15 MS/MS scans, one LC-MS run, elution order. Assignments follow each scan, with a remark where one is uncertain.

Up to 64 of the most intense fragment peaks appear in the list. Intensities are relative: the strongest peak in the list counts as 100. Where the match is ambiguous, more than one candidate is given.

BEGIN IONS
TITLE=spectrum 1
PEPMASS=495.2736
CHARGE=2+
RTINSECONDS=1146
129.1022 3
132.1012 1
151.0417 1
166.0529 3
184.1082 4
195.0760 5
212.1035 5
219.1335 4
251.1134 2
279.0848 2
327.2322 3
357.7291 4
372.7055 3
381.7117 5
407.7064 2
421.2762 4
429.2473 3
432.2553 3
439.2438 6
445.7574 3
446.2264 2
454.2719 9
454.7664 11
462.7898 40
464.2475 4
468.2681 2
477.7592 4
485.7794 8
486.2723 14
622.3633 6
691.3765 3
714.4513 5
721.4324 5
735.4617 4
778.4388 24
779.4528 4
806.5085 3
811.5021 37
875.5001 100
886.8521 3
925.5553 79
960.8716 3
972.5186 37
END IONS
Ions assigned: 875.50 (y8), 811.50 (y8-CH4SO), 778.44 (y7), 486.27 (precursor-H2O²⁺), 622.36 (y5), 721.43 (y6), 714.45 (y7-CH4SO), 212.10 (b2), 195.08 (b2-NH3), 184.11 (a2), 219.13 (y2), 429.25 (y8-H2O²⁺), 251.11 (b3-H2O), 132.10 (y1)
Peptide candidates:
  NPGVKKM(+15.99)SL: strong
Chemical formula: C42H76N12O13S
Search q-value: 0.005
Species: Homo sapiens
Neutral mass: 988.533 Da
Residues whose order the peaks leave open: K5-M7

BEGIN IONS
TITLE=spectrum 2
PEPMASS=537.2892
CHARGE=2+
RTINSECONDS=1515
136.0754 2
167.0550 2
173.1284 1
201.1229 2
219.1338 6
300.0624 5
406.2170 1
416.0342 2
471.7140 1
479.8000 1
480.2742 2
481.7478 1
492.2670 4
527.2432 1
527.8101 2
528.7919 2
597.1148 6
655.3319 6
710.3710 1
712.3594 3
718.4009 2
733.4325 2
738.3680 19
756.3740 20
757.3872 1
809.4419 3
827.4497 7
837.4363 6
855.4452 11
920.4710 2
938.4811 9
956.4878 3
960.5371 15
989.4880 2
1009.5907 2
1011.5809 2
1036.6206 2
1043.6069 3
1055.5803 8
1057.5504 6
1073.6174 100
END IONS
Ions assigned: 756.37 (b6), 738.37 (b6-H2O), 855.45 (b7), 938.48 (b8-H2O), 827.45 (a7), 219.13 (y2), 655.33 (b5), 837.44 (b7-H2O), 492.27 (b4), 956.49 (b8), 201.12 (y2-H2O), 136.08 (imm. Y)
Peptide candidates:
  RPTHYTVTV: strong
Chemical formula: C48H76N14O14
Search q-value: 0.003
Species: Homo sapiens
Neutral mass: 1072.564 Da
Residues whose order the peaks leave open: R1-H4

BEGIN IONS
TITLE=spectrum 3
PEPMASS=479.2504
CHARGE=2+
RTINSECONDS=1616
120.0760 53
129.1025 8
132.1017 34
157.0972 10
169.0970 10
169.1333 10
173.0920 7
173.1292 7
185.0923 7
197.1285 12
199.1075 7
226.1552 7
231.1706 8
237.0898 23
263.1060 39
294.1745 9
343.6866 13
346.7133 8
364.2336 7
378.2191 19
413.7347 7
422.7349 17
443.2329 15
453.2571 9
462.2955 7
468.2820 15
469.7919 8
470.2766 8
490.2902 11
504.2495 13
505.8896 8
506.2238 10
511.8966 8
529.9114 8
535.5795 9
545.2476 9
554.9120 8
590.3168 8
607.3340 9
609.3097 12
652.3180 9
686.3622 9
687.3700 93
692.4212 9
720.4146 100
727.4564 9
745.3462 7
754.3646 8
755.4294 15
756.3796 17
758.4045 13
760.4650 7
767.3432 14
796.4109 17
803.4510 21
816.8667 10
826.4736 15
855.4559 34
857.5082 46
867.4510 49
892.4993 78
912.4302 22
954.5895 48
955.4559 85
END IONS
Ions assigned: no assignments
Peptide candidates: no peptide assigned
Neutral mass: 956.486 Da

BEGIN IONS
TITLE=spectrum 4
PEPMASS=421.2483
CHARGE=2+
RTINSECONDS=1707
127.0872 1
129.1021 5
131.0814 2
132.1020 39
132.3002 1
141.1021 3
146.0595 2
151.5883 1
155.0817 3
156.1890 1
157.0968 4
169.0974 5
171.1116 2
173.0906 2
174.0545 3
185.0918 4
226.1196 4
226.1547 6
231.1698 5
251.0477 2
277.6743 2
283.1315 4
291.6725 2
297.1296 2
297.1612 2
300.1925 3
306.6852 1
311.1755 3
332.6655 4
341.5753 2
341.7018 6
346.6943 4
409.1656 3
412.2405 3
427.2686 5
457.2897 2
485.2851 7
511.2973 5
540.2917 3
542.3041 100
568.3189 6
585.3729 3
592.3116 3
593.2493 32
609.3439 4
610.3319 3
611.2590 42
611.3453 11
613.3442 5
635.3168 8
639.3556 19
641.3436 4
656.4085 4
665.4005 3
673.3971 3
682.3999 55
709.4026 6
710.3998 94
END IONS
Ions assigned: no assignments
Peptide candidates: no confident match
Neutral mass: 840.482 Da

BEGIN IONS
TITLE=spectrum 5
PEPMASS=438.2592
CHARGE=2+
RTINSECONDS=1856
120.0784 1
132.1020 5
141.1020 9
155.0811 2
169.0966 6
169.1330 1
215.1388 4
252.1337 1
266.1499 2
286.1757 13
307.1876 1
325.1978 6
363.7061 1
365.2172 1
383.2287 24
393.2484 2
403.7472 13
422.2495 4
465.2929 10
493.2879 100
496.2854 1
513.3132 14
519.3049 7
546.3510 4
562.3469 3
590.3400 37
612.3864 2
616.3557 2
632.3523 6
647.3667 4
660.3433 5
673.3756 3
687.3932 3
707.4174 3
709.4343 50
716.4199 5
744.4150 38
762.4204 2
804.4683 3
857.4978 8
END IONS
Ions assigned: 744.42 (b8), 590.34 (b6), 286.18 (y3), 141.10 (a2), 519.30 (b5), 169.10 (b2), 325.20 (int(RPA)), 132.10 (y1), 716.42 (a8), 422.25 (b4), 687.39 (b7), 804.47 (y8), 707.42 (y7), 562.35 (a6), 266.15 (b3), 616.36 (int(PPRPAP)), 363.71 (b8-H2O²⁺)
Peptide candidates:
  APPRPAPGL: moderate
  APPRAPGPL: very weak
Neutral mass: 874.504 Da

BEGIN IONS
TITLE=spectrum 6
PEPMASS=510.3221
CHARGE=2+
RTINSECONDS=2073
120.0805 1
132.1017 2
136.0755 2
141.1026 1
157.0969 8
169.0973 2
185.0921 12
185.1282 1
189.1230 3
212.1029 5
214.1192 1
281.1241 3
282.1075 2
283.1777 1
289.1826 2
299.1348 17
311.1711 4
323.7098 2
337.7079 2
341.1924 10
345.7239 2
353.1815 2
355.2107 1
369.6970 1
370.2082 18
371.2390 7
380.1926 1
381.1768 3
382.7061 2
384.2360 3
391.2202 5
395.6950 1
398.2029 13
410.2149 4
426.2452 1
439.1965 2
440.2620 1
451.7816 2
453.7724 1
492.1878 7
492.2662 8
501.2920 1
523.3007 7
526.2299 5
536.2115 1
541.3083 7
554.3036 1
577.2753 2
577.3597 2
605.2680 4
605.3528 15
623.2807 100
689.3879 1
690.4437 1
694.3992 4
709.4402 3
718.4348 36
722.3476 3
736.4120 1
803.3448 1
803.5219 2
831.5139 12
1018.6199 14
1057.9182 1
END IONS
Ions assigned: 718.43 (b6), 605.35 (b5), 831.51 (b7), 492.27 (b4), 189.12 (y2), 451.78 (b8²⁺), 577.36 (a5), 803.52 (a7), 355.21 (b3), 690.44 (a6)
Peptide candidates:
  TPRHILLAV: strong
Chemical formula: C47H82N14O11
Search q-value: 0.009
Species: Homo sapiens
Neutral mass: 1018.630 Da
Residues whose order the peaks leave open: T1-R3

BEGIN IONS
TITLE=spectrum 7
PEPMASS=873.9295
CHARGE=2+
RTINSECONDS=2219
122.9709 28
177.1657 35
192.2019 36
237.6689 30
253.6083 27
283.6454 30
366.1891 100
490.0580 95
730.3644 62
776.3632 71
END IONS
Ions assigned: no assignments
Peptide candidates: not identified
Neutral mass: 1745.844 Da

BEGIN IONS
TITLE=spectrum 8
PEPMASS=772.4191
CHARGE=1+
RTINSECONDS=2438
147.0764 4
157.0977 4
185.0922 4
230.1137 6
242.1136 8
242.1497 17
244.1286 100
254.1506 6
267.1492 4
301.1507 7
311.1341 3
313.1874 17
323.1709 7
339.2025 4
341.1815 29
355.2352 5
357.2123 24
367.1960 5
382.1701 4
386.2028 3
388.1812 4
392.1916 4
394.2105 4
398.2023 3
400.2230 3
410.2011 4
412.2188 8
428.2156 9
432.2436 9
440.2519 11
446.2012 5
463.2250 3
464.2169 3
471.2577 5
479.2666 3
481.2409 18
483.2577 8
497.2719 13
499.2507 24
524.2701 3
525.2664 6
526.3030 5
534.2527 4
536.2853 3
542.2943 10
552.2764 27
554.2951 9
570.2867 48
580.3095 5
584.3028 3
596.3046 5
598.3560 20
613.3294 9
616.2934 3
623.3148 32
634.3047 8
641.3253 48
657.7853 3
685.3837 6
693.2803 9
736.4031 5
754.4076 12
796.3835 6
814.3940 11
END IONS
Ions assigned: 244.13 (int(GVS)), 570.29 (b7), 641.33 (b8), 623.31 (b8-H2O), 341.18 (b4), 552.28 (b7-H2O), 499.25 (b6), 481.24 (b6-H2O), 313.19 (a4), 754.41 (precursor-H2O), 542.29 (a7), 432.24 (y5), 428.22 (b5), 613.33 (a8), 242.11 (b3), 412.22 (int(PGVSA)), 483.26 (int(PGVSAA)), 323.17 (b4-H2O), 301.15 (int(SAAA)), 254.15 (int(PGV)), 230.11 (int(SAA)), 685.38 (y8), 471.26 (a6), 410.20 (b5-H2O), 185.09 (b2), 157.10 (a2)
Peptide candidates:
  SPGVSAAAL: very strong
Chemical formula: C33H57N9O12
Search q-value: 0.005
Species: Homo sapiens
Neutral mass: 771.412 Da
Residues whose order the peaks leave open: none

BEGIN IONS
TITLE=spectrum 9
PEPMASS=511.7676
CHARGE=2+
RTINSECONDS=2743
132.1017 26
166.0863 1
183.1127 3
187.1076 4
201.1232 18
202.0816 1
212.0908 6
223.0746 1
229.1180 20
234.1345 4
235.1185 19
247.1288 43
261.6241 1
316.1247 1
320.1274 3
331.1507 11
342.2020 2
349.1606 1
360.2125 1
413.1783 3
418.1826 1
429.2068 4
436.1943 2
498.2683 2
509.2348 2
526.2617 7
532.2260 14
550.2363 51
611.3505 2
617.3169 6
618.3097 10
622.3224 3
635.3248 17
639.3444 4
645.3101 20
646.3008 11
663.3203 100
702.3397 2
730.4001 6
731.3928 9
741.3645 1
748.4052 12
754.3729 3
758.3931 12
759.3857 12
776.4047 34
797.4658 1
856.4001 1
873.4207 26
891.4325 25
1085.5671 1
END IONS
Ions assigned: 663.32 (b6), 550.24 (b5), 247.13 (y2), 776.40 (b7), 132.10 (y1), 873.42 (b8-H2O), 891.43 (b8), 229.12 (y2-H2O), 645.31 (b6-H2O), 235.12 (b2), 635.32 (a6), 532.23 (b5-H2O), 748.41 (a7), 758.39 (b7-H2O), 331.15 (b3-H2O), 526.26 (int(PNSNL)), 639.34 (int(PNSNLL)), 429.21 (int(NSNL)), 413.18 (int(PNSN)), 436.19 (b4), 342.20 (y3-H2O), 349.16 (b3), 316.12 (int(NSN)), 418.18 (b4-H2O), 360.21 (y3), 202.08 (int(NS))
Peptide candidates:
  HPNSNLLDL: very strong
Chemical formula: C44H71N13O15
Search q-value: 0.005
Species: Homo sapiens
Neutral mass: 1021.521 Da
Residues whose order the peaks leave open: H1-P2

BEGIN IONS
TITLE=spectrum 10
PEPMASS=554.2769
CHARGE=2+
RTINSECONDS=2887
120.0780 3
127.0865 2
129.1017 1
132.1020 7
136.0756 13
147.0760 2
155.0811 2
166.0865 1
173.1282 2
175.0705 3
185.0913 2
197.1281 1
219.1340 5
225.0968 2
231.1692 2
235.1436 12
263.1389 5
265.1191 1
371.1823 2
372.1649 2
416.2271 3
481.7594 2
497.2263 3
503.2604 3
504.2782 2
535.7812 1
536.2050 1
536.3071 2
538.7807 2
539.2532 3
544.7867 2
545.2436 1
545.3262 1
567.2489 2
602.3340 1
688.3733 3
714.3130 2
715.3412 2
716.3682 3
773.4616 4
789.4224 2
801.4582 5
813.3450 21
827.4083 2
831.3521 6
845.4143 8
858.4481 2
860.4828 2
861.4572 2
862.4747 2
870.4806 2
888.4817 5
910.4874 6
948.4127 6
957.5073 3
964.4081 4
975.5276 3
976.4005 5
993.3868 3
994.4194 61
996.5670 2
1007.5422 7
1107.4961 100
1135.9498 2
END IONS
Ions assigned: 136.08 (imm. Y), 235.14 (a2), 845.41 (y7), 132.10 (y1), 263.14 (b2), 716.37 (y6), 503.26 (y4), 416.23 (y3), 827.41 (y7-H2O), 602.33 (y5)
Peptide candidates:
  VYENVSHFL: very strong
Chemical formula: C52H74N12O15
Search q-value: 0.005
Species: Homo sapiens
Neutral mass: 1106.539 Da
Residues whose order the peaks leave open: V1-Y2, H7-F8

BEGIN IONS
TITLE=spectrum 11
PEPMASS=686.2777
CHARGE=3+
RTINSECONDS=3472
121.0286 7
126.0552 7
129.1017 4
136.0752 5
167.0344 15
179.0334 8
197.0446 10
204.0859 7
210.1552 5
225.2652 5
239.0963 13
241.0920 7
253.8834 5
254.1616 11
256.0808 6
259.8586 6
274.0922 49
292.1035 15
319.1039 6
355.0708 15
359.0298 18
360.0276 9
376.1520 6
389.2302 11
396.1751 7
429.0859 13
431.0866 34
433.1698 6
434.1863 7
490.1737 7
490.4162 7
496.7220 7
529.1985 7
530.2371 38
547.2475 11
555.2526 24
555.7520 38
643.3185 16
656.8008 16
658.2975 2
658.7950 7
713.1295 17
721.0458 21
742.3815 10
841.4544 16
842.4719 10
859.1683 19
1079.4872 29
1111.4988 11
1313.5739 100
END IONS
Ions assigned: no assignments
Peptide candidates: none found
Neutral mass: 2055.811 Da

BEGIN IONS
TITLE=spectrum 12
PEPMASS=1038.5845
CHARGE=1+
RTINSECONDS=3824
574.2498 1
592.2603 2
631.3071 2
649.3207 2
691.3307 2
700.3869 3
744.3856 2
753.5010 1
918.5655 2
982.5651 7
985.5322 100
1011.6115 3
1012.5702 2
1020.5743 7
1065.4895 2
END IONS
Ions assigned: 1020.57 (precursor-H2O), 700.39 (y6), 649.32 (b6-NH3)
Peptide candidates:
  QPLPETLQL: weak
Neutral mass: 1037.577 Da

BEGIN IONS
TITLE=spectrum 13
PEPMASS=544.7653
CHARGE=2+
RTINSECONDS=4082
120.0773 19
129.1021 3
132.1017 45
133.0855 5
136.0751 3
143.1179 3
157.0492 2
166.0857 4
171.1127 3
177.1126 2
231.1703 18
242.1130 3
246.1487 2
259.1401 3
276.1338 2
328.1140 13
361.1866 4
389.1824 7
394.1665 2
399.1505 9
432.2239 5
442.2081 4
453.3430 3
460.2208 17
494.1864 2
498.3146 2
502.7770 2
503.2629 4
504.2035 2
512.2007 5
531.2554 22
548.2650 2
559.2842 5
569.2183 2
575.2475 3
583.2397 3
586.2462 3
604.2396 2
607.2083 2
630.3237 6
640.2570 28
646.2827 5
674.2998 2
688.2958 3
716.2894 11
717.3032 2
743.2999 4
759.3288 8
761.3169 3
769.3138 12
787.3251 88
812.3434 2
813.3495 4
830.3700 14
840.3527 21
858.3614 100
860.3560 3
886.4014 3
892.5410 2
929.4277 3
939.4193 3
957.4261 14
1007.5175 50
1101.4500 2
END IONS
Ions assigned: 858.36 (b9), 787.33 (b8), 132.10 (y1), 640.26 (b7), 840.35 (b9-H2O), 231.17 (y2), 460.22 (int(PSGFA)), 830.37 (a9), 957.43 (b10), 328.11 (int(PDD)), 769.31 (b8-H2O), 399.15 (b4), 759.33 (a8), 389.18 (int(PSGF)), 559.28 (int(PSGFAV)), 512.20 (int(PDDPS)), 171.11 (int(AV)), 143.12 (int(AV-CO)), 583.24 (b6), 242.11 (int(PSG)), 939.42 (b10-H2O), 276.13 (int(GFA)), 569.22 (int(PDDPSG))
Peptide candidates:
  APDDPSGFAVL: strong
Chemical formula: C49H73N11O17
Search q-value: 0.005
Species: Homo sapiens
Neutral mass: 1087.516 Da
Residues whose order the peaks leave open: A1-D4, P5-S6

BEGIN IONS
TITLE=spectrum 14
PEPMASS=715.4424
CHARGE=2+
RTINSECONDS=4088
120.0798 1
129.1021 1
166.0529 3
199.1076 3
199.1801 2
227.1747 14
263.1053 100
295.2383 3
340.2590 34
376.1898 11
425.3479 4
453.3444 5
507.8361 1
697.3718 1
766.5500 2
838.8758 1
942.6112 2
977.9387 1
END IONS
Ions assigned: no assignments
Peptide candidates: unknown
Neutral mass: 1428.870 Da

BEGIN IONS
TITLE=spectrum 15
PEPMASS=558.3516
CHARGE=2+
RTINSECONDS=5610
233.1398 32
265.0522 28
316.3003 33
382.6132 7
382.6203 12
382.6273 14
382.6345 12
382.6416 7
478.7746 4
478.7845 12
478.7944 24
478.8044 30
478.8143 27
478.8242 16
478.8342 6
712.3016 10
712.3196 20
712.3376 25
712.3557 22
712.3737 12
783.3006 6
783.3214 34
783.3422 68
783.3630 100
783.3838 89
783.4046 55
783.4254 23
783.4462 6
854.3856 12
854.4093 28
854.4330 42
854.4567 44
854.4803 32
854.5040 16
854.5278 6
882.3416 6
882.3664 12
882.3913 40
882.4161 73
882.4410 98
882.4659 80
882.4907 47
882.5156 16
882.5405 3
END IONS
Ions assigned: no assignments
Peptide candidates: unassigned
Neutral mass: 1114.689 Da

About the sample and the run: The sample originates from Homo sapiens. Cryomilled cell lysis, HLA-I immunoaffinity purification with W6/32, acid elution, RP-HPLC fractionation pooled into 9 pools, iRT peptides spiked; DDA LC-MS/MS on Q Exactive Plus. Recorded for this sample: strain: C1R.B*07:02; material: B-lymphoblastoid cells; genotype: transfected with HLA-B*07:02; treatment: uninfected; extract: HLA class I peptides immunopurified with W6/32 antibody; fraction: pool 2. No protease was added before measurement.